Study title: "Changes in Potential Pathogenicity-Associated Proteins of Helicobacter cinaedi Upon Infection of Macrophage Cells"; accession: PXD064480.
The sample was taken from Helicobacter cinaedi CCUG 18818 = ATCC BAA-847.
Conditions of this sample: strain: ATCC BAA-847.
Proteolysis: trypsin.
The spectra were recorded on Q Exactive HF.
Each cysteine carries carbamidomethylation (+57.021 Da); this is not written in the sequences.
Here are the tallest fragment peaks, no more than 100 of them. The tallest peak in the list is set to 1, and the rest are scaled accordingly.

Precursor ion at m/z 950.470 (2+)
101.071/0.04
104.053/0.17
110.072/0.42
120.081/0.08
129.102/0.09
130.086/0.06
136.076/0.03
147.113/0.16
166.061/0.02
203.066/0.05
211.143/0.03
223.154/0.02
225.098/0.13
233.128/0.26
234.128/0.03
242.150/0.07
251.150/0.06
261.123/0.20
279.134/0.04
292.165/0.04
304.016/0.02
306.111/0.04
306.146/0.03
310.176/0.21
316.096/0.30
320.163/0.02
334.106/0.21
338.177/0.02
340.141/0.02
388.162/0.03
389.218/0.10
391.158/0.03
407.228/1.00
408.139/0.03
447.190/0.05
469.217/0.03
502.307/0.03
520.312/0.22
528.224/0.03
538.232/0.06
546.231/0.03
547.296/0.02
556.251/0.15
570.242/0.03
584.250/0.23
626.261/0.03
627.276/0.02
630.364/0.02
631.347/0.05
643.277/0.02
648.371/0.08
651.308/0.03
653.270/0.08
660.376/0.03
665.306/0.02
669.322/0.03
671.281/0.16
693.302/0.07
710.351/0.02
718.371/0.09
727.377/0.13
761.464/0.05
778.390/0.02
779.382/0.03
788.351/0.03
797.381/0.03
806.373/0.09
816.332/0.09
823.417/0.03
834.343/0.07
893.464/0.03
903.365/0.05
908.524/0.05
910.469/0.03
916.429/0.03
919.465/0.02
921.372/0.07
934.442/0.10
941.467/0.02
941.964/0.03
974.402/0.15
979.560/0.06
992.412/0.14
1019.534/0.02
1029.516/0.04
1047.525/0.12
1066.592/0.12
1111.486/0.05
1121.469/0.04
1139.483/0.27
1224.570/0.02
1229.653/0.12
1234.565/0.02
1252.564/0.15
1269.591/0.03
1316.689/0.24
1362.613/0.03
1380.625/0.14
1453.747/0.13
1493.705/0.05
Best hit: DSMIHSYSAFIQLPYK (confidence 99%)
Formula: C88H130N20O25S
Share of listed intensity explained: 84%
Backbone bonds with an ion: 14 of 15
Source protein: Outer membrane protein (HCBAA847_1133, A0AAI8QH29)
Location: 323-338
Organism: Helicobacter cinaedi
Order not shown by the fragments: D1-S2
Peak annotations:
- 101.071: immonium Q
- 104.053: immonium M
- 110.072: immonium H
- 120.081: immonium F
- 129.102: y1-H2O
- 130.086: y1-NH3
- 136.076: immonium Y
- 147.113: y1
- 203.066: b2
- 211.143: internal LP
- 223.154: internal IH-CO
- 225.098: internal HS
- 233.128: internal PY-CO
- 242.150: internal IQ
- 251.150: internal IH
- 261.123: internal PY
- 292.165: y2-H2O
- 306.111: a3
- 306.146: internal SAF
- 310.176: y2
- 316.096: b3-H2O
- 334.106: b3
- 388.162: internal HSY
- 389.218: y3-H2O
- 407.228: y3
- 447.190: b4
- 520.312: y4
- 556.251: a5
- 570.242: b10++
- 584.250: b5
- 631.347: y5-NH3
- 648.371: y5
- 653.270: b6-H2O
- 671.281: b6
- 718.371: y12-H2O++
- 727.377: y12++
- 816.332: b7-H2O
- 834.343: b7
- 903.365: b8-H2O
- 908.524: y7
- 921.372: b8
- 941.467: precursor-H2O++
- 941.964: precursor-NH3++
- 974.402: b9-H2O
- 979.560: y8
- 992.412: b9
- 1066.592: y9
- 1111.486: a10
- 1121.469: b10-H2O
- 1139.483: b10
- 1224.570: a11
- 1229.653: y10
- 1234.565: b11-H2O
- 1252.564: b11
- 1316.689: y11
- 1362.613: b12-H2O
- 1380.625: b12
- 1453.747: y12
- 1493.705: b13